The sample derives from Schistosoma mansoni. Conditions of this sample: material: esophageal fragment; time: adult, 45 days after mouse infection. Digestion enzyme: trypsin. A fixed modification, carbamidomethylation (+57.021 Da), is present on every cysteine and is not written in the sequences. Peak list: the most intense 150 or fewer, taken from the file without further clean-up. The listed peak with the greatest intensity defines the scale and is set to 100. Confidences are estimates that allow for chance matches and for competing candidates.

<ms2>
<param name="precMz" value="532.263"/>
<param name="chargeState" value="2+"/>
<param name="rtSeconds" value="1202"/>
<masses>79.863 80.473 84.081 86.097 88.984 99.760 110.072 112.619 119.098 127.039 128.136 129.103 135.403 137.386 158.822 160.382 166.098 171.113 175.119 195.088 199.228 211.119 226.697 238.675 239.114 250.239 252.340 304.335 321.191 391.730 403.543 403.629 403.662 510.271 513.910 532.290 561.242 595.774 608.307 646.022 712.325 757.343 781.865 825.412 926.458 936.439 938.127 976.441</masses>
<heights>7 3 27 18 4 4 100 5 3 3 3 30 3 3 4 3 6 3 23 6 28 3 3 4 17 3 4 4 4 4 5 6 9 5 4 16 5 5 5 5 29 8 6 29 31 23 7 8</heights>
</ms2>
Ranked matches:
#1 HTISSAYER - 0.98
Share of listed intensity explained: 46%; Backbone bonds with an ion: 4 of 8; Order taken from the database: S4-E8
Peak labels: 110.07: immonium H, 926.46: y8+, 825.41: y7+, 712.33: y6+, 175.12: y1+, 86.10: immonium L/I, 239.11: b2+, 211.12: a2+